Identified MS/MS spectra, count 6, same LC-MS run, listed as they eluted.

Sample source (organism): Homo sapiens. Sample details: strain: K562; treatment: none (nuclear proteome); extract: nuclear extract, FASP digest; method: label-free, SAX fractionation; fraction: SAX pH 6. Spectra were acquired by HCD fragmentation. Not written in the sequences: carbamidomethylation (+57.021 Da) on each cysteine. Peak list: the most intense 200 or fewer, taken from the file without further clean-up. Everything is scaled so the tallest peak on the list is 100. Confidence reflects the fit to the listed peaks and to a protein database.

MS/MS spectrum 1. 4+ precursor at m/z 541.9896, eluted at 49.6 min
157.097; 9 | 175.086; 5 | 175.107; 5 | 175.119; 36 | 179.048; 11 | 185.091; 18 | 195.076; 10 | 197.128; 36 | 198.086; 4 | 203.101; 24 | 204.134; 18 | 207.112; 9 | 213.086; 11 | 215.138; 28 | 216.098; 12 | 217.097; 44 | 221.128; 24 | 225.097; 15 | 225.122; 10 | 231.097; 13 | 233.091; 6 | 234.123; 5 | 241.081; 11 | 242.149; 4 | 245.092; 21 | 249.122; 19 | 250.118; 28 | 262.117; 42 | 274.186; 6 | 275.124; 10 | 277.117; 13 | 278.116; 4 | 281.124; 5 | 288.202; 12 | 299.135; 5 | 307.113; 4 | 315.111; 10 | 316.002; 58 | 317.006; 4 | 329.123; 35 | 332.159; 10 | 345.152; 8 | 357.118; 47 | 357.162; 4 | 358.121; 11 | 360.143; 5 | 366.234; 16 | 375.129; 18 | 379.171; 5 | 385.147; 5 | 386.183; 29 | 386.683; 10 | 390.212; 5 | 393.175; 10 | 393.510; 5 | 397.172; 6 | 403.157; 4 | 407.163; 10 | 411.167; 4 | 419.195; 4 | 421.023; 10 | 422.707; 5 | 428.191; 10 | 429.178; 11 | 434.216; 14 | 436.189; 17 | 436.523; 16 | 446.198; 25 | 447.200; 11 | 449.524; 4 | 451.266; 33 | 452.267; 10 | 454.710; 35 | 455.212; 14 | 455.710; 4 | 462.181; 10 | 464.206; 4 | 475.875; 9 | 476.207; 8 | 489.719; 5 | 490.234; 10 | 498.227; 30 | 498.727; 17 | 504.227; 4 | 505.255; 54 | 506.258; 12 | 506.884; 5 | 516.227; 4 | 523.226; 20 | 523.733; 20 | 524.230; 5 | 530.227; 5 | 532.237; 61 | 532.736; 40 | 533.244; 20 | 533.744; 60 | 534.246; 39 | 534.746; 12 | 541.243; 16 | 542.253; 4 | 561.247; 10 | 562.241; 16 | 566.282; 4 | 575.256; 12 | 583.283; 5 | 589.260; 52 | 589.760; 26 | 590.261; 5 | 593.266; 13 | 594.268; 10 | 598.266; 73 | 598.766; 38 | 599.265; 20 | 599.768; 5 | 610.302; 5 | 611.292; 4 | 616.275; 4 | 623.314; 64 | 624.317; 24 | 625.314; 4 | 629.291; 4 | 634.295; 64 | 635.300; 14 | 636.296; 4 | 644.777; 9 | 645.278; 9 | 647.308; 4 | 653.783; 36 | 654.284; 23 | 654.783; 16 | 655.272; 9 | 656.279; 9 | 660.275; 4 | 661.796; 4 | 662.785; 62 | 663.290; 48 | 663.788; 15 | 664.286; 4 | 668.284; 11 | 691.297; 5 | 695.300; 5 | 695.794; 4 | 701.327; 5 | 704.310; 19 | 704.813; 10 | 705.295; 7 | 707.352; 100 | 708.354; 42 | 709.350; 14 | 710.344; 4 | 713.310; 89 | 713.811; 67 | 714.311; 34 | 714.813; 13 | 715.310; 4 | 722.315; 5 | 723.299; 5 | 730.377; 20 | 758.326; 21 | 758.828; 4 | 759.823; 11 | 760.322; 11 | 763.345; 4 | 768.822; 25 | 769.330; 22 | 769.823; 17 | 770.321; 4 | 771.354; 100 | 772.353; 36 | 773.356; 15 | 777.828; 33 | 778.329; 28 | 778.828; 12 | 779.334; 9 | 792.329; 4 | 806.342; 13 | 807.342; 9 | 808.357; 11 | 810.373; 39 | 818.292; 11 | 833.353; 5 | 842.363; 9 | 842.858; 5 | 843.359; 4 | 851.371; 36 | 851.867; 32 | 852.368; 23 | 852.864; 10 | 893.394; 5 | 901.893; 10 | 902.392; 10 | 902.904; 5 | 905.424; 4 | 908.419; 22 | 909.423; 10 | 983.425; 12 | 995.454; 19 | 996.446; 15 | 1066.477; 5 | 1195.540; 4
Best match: FNTTFETEEASHHEACVR
Confidence: confident
Monoisotopic mass: 2163.9280 Da; Observed mass: 2163.929 Da; Residues whose order the peaks leave open: F1-N2
Fragment assignments: 771.35 [y6]; 713.31 [y12^2]; 598.27 [y10^2]; 713.81 [y12^2 isotope]; 634.30 [y5]; 662.79 [y11^2]; 533.74 [y9^2]; 505.26 [y4]; 589.26 [y10-H2O^2]; 663.29 [y11^2 isotope]; 262.12 [b2]; 534.25 [y9^2 isotope]; 598.77 [y10^2 isotope]; 175.12 [y1]; 772.35 [y6 isotope]; 653.78 [y11-H2O^2]; 851.37 [y14^2]; 454.71 [y7^2]; 714.31 [y12^2 2nd isotope]; 777.83 [y13^2]; 851.87 [y14^2 isotope]; 498.23 [y8^2]; 386.18 [y6^2]; 778.33 [y13^2 isotope]; 589.76 [y10-H2O^2 isotope]; 768.82 [y13-H2O^2]; 446.20 [b4-H2O]; 221.13 [internal TF-CO]; 203.10 [internal TT]; 654.28 [y11-H2O^2 isotope]; 852.37 [y14^2 2nd isotope]; 908.42 [y7]; 769.33 [y13-H2O^2 isotope]; 245.09 [b2-NH3]; 599.27 [y10^2 2nd isotope]; 249.12 [internal TF]; 704.31 [y12-H2O^2]; 995.45 [y8]; 185.09 [internal TT-H2O]; 498.73 [y8^2 isotope]; 654.78 [y11-H2O^2 2nd isotope]; 773.36 [y6 2nd isotope]; 663.79 [y11^2 2nd isotope]; 225.10 [internal SH]; 455.21 [y7^2 isotope]; 635.30 [y5 isotope]; 434.22 [y3]; 277.12 [internal FE]; 231.10 [internal ET]; 593.27 [b5-H2O]; 714.81 [y12^2 3rd isotope]; 216.10 [internal NT]; 534.75 [y9^2 2nd isotope]; 778.83 [y13^2 2nd isotope]; 506.26 [y4 isotope]; 447.20 [b4-H2O isotope]; 213.09 [internal ET-H2O]; 386.68 [y6^2 isotope]; 901.89 [y15^2]; 704.81 [y12-H2O^2 isotope]; 909.42 [y7 isotope]; 852.86 [y14^2 3rd isotope]; 902.39 [y15^2 isotope]; 275.12 [internal HH]; 842.36 [y14-H2O^2]; 475.88 [y12^3]; 779.33 [y13^2 3rd isotope]; 345.15 [b3-H2O]; 476.21 [y12^3 isotope]; 274.19 [y2]; 722.32 [b6-H2O]; 175.11 [internal TT-CO]; 234.12 [a2]; 590.26 [y10-H2O^2 2nd isotope]; 489.72 [y8-NH3^2]; 1066.48 [y9]; 599.77 [y10^2 3rd isotope]; 723.30 [b6-NH3]; 842.86 [y14-H2O^2 isotope]; 198.09 [internal NT-H2O]; 664.29 [y11^2 3rd isotope]; 843.36 [y14-H2O^2 2nd isotope]; 464.21 [b4]; 455.71 [y7^2 2nd isotope]

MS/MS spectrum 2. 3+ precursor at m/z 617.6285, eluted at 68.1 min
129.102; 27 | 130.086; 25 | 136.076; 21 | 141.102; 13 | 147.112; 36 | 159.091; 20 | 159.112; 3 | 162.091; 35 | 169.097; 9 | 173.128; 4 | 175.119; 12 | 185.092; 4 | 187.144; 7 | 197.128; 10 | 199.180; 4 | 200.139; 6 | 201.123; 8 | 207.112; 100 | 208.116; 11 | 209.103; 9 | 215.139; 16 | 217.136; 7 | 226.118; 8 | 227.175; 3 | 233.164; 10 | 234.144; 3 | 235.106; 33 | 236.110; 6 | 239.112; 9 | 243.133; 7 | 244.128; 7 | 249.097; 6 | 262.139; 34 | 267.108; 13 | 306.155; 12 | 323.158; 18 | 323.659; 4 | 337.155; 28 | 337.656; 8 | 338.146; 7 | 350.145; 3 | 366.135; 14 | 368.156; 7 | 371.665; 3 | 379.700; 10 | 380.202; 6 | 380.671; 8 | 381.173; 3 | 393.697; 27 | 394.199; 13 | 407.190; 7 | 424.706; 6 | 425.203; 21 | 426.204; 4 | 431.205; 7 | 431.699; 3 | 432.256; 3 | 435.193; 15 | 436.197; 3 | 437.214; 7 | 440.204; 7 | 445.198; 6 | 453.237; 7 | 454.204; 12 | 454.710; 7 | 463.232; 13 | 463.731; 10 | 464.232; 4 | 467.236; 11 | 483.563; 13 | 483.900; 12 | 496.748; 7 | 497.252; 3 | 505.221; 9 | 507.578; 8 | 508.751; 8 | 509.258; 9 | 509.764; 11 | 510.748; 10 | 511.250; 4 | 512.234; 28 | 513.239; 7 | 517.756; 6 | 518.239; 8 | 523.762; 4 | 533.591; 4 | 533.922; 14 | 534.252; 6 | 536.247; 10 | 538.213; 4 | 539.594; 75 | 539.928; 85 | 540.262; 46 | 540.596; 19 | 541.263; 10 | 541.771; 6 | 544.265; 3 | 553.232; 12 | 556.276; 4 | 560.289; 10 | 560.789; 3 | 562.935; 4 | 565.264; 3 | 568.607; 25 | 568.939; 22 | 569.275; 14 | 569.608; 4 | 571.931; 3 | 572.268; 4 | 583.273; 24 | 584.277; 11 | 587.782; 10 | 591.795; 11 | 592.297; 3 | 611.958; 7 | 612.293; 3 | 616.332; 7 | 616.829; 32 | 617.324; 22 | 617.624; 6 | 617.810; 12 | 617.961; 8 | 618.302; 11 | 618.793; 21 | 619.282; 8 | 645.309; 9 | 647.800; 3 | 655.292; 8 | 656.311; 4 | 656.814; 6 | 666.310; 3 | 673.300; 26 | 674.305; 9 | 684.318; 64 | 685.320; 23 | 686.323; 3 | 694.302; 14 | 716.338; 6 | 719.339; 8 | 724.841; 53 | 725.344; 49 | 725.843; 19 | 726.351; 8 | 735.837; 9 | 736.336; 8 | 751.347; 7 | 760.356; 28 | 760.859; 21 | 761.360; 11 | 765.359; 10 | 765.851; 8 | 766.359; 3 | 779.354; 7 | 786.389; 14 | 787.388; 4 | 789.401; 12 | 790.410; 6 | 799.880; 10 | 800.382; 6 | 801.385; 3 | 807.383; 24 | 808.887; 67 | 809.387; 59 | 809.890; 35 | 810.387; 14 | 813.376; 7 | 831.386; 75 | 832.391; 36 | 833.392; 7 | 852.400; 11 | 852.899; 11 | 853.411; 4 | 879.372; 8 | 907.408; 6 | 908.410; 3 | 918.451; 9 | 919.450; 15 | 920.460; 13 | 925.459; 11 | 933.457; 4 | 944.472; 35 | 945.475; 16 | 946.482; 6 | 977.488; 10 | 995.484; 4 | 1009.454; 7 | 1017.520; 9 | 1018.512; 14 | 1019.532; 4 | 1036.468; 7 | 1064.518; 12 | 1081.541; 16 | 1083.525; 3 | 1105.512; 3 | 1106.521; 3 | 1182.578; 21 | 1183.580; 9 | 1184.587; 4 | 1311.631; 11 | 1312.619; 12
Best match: FSPAHETHLFTASYDK
Confidence: confident
Monoisotopic mass: 1849.8635 Da; Observed mass: 1849.864 Da; Residues whose order the peaks leave open: none
Fragment assignments: 207.11 [a2]; 539.93 [y14^3 isotope]; 831.39 [y7]; 539.59 [y14^3]; 808.89 [y14^2]; 684.32 [y6]; 809.39 [y14^2 isotope]; 724.84 [y12^2]; 725.34 [y12^2 isotope]; 540.26 [y14^3 2nd isotope]; 832.39 [y7 isotope]; 147.11 [y1]; 809.89 [y14^2 2nd isotope]; 944.47 [y8]; 262.14 [y2]; 235.11 [b2]; 512.23 [y4]; 760.36 [y13^2]; 129.10 [y1-H2O]; 673.30 [internal PAHETH]; 568.61 [y15^3]; 130.09 [y1-NH3]; 583.27 [y5]; 685.32 [y6 isotope]; 568.94 [y15^3 isotope]; 1182.58 [y10]; 760.86 [y13^2 isotope]; 136.08 [imm. Y]; 425.20 [y3]; 725.84 [y12^2 2nd isotope]; 540.60 [y14^3 3rd isotope]; 1081.54 [y9]; 945.48 [y8 isotope]; 810.39 [y14^2 3rd isotope]; 569.28 [y15^3 2nd isotope]; 267.11 [internal HE]; 141.10 [internal PA-CO]; 454.20 [b8^2]; 306.16 [internal PAH]; 1311.63 [y11]; 591.80 [y10^2]; 852.90 [y15^2 isotope]; 761.36 [y13^2 2nd isotope]; 852.40 [y15^2]; 208.12 [a2 isotope]; 584.28 [y5 isotope]; 799.88 [y14-H2O^2]; 536.25 [internal PAHET]; 510.75 [b9^2]; 169.10 [internal PA]; 674.31 [internal PAHETH isotope]; 239.11 [internal TH]; 209.10 [internal AH]; 1183.58 [y10 isotope]; 726.35 [y12^2 3rd isotope]; 617.96 [p^3 isotope]; 513.24 [y4 isotope]; 368.16 [internal HET]; 611.96 [p-NH3^3]; 833.39 [y7 2nd isotope]; 454.71 [b8^2 isotope]; 407.19 [y3-H2O]; 244.13 [y2-H2O]; 751.35 [y13-H2O^2]; 813.38 [y7-H2O]; 338.15 [internal AHE]; 716.34 [y12-NH3^2]; 236.11 [b2 isotope]; 445.20 [b8-H2O^2]; 800.38 [y14-H2O^2 isotope]; 249.10 [internal HE-H2O]; 907.41 [b8]; 946.48 [y8 2nd isotope]; 617.62 [p^3]; 511.25 [b9^2 isotope]; 1184.59 [y10 2nd isotope]; 185.09 [internal SP]; 426.20 [y3 isotope]; 656.31 [y11^2]; 569.61 [y15^3 3rd isotope]; 612.29 [p-NH3^3 isotope]; 592.30 [y10^2 isotope]; 565.26 [y5-H2O]; 350.15 [internal HET-H2O]; 686.32 [y6 2nd isotope]; 666.31 [y6-H2O]; 647.80 [y11-NH3^2]; 908.41 [b8 isotope]

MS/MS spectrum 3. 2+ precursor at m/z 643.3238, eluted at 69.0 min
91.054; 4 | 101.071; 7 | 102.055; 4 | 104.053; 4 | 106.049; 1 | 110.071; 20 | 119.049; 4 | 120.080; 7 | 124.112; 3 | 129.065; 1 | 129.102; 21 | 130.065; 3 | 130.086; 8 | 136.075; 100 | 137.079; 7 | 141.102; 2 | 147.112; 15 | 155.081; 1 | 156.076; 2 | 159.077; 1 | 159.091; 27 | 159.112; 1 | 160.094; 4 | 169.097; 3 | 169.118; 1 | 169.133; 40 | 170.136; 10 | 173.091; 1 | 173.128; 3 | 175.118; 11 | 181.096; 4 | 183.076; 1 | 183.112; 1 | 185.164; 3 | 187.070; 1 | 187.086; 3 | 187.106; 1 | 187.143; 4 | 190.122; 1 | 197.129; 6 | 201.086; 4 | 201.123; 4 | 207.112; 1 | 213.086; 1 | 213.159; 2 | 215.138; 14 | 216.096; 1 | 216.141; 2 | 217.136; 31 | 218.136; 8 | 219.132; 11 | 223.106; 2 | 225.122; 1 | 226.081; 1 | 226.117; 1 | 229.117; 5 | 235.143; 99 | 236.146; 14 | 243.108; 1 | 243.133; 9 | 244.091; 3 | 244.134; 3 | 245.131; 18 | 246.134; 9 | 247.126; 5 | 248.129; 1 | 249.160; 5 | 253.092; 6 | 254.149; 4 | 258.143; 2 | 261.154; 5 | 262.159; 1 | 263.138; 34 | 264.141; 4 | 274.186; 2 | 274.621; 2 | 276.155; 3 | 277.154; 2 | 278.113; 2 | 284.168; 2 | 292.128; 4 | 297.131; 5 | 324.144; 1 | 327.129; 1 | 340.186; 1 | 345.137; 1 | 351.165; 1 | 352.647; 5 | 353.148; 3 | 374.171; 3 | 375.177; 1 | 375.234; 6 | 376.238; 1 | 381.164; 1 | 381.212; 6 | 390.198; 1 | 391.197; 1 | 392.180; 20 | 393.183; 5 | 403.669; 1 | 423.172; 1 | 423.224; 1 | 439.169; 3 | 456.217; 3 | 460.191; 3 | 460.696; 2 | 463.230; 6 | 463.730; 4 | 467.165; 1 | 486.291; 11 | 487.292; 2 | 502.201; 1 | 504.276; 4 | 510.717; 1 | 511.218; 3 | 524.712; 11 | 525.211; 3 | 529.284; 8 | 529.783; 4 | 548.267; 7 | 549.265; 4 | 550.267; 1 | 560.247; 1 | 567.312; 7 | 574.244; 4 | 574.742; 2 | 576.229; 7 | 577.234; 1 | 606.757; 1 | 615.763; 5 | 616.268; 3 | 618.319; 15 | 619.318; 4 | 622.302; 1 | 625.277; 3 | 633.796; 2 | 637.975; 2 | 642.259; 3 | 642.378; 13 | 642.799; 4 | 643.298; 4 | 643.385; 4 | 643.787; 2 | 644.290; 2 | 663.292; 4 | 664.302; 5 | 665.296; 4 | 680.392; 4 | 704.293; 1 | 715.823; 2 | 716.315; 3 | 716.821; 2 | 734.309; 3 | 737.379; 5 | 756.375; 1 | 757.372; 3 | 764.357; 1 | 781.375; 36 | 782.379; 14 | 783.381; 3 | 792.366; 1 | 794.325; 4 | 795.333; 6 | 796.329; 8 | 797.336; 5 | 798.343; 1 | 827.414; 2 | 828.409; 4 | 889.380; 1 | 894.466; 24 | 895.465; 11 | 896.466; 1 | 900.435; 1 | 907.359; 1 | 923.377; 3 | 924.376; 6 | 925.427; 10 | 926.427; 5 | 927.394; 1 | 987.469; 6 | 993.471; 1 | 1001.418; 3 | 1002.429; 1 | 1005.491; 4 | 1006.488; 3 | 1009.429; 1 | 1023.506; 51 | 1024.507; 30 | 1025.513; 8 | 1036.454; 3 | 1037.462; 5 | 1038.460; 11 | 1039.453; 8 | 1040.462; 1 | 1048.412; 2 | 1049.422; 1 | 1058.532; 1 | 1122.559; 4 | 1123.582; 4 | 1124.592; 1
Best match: YVEIYNETVR
Confidence: confident
Monoisotopic mass: 1284.6350 Da; Observed mass: 1284.633 Da; Residues whose order the peaks leave open: Y1-V2
Fragment assignments: 136.08 [imm. Y]; 235.14 [a2]; 1023.51 [y8]; 781.38 [y6]; 263.14 [b2]; 1024.51 [y8 isotope]; 894.47 [y7]; 392.18 [b3]; 245.13 [b2-H2O]; 618.32 [y5]; 215.14 [internal EI-CO]; 782.38 [y6 isotope]; 236.15 [a2 isotope]; 895.47 [y7 isotope]; 175.12 [y1]; 243.13 [internal EI]; 1025.51 [y8 2nd isotope]; 137.08 [imm. Y isotope]; 375.23 [y3]; 249.16 [internal IY-CO]; 393.18 [b3 isotope]; 229.12 [internal VE]; 264.14 [b2 isotope]; 1005.49 [y8-H2O]; 504.28 [y4]; 619.32 [y5 isotope]; 102.06 [imm. E]; 201.12 [internal TV]; 783.38 [y6 2nd isotope]; 244.13 [internal EI isotope]; 244.09 [internal NE]; 173.13 [internal TV-CO]; 374.17 [b3-H2O]; 1006.49 [y8-H2O isotope]; 274.19 [y2]; 216.14 [internal EI-CO isotope]; 278.11 [internal YN]; 277.15 [internal IY]; 226.08 [internal NE-H2O]; 896.47 [y7 2nd isotope]; 216.10 [internal NE-CO]; 225.12 [internal EI-H2O]; 327.13 [internal NET-H2O]; 183.11 [internal TV-H2O]; 345.14 [internal NET]; 375.18 [b3-H2O isotope]; 764.36 [b6-H2O]; 391.20 [internal IYN]; 376.24 [y3 isotope]

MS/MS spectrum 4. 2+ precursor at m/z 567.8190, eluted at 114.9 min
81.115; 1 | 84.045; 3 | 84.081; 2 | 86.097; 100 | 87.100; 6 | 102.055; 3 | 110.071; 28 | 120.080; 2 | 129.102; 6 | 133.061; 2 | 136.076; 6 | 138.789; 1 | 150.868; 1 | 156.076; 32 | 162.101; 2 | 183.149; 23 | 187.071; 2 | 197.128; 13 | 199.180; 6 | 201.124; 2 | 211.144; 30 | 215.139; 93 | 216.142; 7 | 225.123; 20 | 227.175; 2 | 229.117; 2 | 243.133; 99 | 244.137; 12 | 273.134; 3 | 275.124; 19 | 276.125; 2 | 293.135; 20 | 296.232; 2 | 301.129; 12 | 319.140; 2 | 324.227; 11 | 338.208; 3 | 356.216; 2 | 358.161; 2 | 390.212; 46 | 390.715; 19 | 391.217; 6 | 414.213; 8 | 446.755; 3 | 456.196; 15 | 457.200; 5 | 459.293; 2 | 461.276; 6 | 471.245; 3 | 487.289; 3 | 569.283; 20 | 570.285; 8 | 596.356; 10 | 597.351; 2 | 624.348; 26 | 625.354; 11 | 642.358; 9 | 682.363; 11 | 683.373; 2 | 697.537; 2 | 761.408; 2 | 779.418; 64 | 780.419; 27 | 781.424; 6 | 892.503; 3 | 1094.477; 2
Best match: ELLPLIYHH
Confidence: confident
Monoisotopic mass: 1133.6233 Da; Observed mass: 1133.623 Da; Residues whose order the peaks leave open: E1-L2
Fragment assignments: 86.10 [imm. L/I]; 243.13 [b2]; 215.14 [a2]; 779.42 [y6]; 390.21 [y6^2]; 156.08 [y1]; 211.14 [internal LP]; 110.07 [imm. H]; 780.42 [y6 isotope]; 624.35 [internal PLIYH]; 183.15 [internal LP-CO]; 225.12 [b2-H2O]; 293.14 [y2]; 275.12 [y2-H2O]; 390.72 [y6^2 isotope]; 456.20 [y3]; 301.13 [internal YH]; 244.14 [b2 isotope]; 682.36 [y5]; 324.23 [internal LLP]; 625.35 [internal PLIYH isotope]; 414.21 [internal IYH]; 216.14 [a2 isotope]; 199.18 [internal LL-CO]; 87.10 [imm. L/I isotope]; 136.08 [imm. Y]; 391.22 [y6^2 2nd isotope]; 781.42 [y6 2nd isotope]; 457.20 [y3 isotope]; 273.13 [internal YH-CO]; 338.21 [b3-H2O]; 84.05 [imm. E-H2O]; 892.50 [y7]; 102.06 [a1]; 446.76 [y7^2]; 487.29 [internal PLIY]; 276.13 [y2-H2O isotope]; 356.22 [b3]; 683.37 [y5 isotope]; 227.18 [internal LL]

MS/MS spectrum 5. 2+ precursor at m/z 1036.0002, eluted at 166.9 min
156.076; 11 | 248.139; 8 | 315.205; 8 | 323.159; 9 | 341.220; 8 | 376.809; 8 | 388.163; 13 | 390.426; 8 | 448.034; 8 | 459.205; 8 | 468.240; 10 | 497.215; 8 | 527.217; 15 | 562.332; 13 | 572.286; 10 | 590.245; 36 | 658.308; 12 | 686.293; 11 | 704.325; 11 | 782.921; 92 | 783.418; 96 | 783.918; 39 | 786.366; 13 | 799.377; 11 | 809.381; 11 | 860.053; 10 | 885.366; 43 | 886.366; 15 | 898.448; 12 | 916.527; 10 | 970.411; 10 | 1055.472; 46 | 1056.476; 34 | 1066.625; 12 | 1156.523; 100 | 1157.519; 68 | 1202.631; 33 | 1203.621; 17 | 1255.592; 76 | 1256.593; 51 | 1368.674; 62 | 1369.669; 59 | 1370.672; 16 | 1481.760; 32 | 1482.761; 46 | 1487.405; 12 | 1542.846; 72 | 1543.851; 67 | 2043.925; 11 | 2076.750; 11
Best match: MACNLLLVTGITQENQEH
Confidence: fairly confident
Monoisotopic mass: 2069.9874 Da; Observed mass: 2069.986 Da; Residues whose order the peaks leave open: M1-L5, G10-I11, T12-E14, N15-E17
Fragment assignments: 1156.52 [y10]; 1255.59 [y11]; 1157.52 [y10 isotope]; 1368.67 [y12]; 1369.67 [y12 isotope]; 1256.59 [y11 isotope]; 1055.47 [y9]; 1482.76 [y13 isotope]; 885.37 [y7]; 590.25 [b5]; 1056.48 [y9 isotope]; 1481.76 [y13]; 1370.67 [y12 2nd isotope]; 527.22 [y4]; 886.37 [y7 isotope]; 388.16 [internal CNL]; 898.45 [b8-NH3]; 686.29 [b6-NH3]; 156.08 [y1]; 799.38 [b7-NH3]; 341.22 [internal NLL]; 459.21 [internal ACNL]

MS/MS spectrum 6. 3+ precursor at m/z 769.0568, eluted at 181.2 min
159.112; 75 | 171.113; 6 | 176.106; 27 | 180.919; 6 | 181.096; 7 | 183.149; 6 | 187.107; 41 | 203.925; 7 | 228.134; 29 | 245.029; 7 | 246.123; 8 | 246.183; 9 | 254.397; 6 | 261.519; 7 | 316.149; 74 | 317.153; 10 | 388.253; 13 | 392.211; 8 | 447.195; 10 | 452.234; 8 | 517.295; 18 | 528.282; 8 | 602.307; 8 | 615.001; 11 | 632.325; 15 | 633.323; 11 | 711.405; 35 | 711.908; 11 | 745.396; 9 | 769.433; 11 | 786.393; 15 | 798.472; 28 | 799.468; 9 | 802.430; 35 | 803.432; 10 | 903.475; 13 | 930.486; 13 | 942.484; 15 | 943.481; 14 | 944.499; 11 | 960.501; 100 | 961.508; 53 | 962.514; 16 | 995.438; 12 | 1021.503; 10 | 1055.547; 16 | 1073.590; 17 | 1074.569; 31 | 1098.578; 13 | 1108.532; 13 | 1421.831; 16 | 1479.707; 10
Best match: SVEMPTVSSSGGIIGTGIDELQK
Confidence: confident
Monoisotopic mass: 2304.1519 Da; Observed mass: 2304.149 Da; Residues whose order the peaks leave open: S1-V2, P5-I13, L21-K23
Fragment assignments: 960.50 [y9]; 159.11 [a2]; 316.15 [b3]; 961.51 [y9 isotope]; 187.11 [b2]; 802.43 [y7]; 228.13 [internal GGI]; 517.30 [y4]; 1073.59 [y10]; 962.51 [y9 2nd isotope]; 942.48 [y9-H2O]; 632.33 [y5]; 943.48 [y9-H2O isotope]; 388.25 [y3]; 903.48 [y8]; 633.32 [y5 isotope]; 803.43 [y7 isotope]; 447.20 [b4]; 317.15 [b3 isotope]; 745.40 [y6]; 528.28 [y10-H2O^2]; 452.23 [y8^2]; 171.11 [internal GI]